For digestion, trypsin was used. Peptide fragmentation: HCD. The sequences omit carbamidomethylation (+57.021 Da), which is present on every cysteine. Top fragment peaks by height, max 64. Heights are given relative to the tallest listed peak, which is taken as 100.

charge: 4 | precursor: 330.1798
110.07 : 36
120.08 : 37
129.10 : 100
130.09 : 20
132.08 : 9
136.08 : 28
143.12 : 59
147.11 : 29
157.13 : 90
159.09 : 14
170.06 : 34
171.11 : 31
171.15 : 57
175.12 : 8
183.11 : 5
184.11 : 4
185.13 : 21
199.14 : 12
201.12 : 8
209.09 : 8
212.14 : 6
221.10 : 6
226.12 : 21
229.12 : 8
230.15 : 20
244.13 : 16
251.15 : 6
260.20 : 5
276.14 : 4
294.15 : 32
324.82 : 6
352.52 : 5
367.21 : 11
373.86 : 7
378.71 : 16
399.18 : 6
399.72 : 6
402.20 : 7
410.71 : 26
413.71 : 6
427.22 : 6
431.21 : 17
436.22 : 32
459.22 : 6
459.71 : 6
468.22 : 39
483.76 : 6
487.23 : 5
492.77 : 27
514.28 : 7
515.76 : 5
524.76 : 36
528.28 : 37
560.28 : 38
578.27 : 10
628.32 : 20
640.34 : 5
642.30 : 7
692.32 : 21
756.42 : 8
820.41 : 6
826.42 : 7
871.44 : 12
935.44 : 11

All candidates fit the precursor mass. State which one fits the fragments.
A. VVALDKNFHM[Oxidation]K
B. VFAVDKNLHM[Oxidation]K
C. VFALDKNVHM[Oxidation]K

A; VVALDKNFHM[Oxidation]K. Looking at matched b and y ions, we get 13 for A, 3 for B and 3 for C.

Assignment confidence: 0.99
Marked peaks:
  110.07 imm(H)
  120.08 imm(F)
  129.10 y1-H2O+
  130.09 y1-NH3+
  147.11 y1+
  171.15 a2+
  199.14 b2+
  230.15 y2-CH4SO+
  276.14 y2-H2O+
  294.15 y2+
  367.21 y3-CH4SO+
  373.86 y9+++
  378.71 y6-CH4SO++
  399.18 internal-NFH
  410.71 y6++
  431.21 y3+
  436.22 y7-CH4SO++
  459.22 y7-H2O++
  459.71 y7-NH3++
  468.22 y7++
  492.77 y8-CH4SO++
  514.28 y4-CH4SO+
  515.76 y8-H2O++
  524.76 y8++
  528.28 y9-CH4SO++
  560.28 y9++
  578.27 y4+
  628.32 y5-CH4SO+
  692.32 y5+
  756.42 y6-CH4SO+
  820.41 y6+
  871.44 y7-CH4SO+
  935.44 y7+